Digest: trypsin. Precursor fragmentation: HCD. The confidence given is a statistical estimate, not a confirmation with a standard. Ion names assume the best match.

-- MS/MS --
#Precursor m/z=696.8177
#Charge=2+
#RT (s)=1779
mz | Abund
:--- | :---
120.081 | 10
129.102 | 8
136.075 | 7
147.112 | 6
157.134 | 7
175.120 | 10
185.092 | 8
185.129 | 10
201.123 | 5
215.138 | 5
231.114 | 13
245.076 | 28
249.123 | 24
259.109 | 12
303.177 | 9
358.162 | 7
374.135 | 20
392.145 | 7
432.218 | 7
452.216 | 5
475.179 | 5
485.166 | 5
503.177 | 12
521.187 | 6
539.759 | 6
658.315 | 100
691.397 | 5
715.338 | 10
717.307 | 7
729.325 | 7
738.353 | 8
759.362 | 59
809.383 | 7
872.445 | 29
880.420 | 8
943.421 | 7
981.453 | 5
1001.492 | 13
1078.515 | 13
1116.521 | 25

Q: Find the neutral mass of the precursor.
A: Computed: 1391.621 Da. Method: (m/z − 1.00728) × 2.

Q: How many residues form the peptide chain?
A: 11 amino acid residues.

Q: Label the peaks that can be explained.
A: 175.120: y1+ +R | 303.177: y2+ +Q | 432.218: y3+ +E | 658.315: y5+ +PE | 759.362: y6+ +T | 872.445: y7+ +L | 1001.492: y8+ +E | 1116.521: y9+ +D | 392.145: b3+ +EFD | 521.187: b4+ +E | 259.109: b2-H2O+ | 374.135: b3-H2O+ | 503.177: b4-H2O+ | 717.307: b6-H2O+ | 249.123: a2+ | 215.138: int LT | 245.076: int DE | 358.162: int DEL | 120.081: imm F

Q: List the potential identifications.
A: EFDELTPEEQR
How sure: almost certain

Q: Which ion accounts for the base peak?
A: m/z: 658.315 | Ion: y5+ | Description: the last 5 residues (PEEQR), charge 1+